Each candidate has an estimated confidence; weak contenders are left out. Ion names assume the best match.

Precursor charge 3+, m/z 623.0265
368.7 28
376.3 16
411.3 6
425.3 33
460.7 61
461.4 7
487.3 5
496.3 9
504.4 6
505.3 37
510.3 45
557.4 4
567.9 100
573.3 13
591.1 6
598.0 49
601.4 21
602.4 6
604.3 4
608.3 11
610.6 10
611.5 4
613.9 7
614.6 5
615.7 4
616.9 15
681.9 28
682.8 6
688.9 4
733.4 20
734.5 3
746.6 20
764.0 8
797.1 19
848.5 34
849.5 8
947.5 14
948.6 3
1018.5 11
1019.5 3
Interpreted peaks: 368.7 b4++ | 376.3 y1 | 425.3 b5++ | 460.7 b6++ | 487.3 y2-H2O | 505.3 y2 | 557.4 y8-H2O++ | 567.9 b8++ | 608.3 b3 | 616.9 precursor-H2O+++ | 681.9 b10++ | 733.4 y4 | 734.5 y4 isotope | 746.6 b11++ | 848.5 y5 | 947.5 y6 | 948.6 y6 isotope | 1018.5 y7
Putative peptide: (tmt)-LQHQLAVDLDEK(tmt) (high)
Theoretical neutral mass: 1866.0617 Da
Bonds covered: 8 of 11
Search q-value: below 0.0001
Protein match: NXPE family member 4 (Nxpe4, Q5XI89)
Residues the ladder does not order: L1-H3, L9-D10

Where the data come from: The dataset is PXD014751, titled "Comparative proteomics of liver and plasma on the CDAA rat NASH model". Sampled organism(s): Rattus norvegicus. Sample details: strain: Han Wistar (RjHan:WI); time: 12 weeks on diet; diet: CDAA and CSAA animals mixed in one TMT plex. Enzymatic digestion was performed using trypsin. Acquisition details: instrument Orbitrap Fusion Lumos, fragmentation CID. The fragment scans are low resolution (about ±0.5 m/z).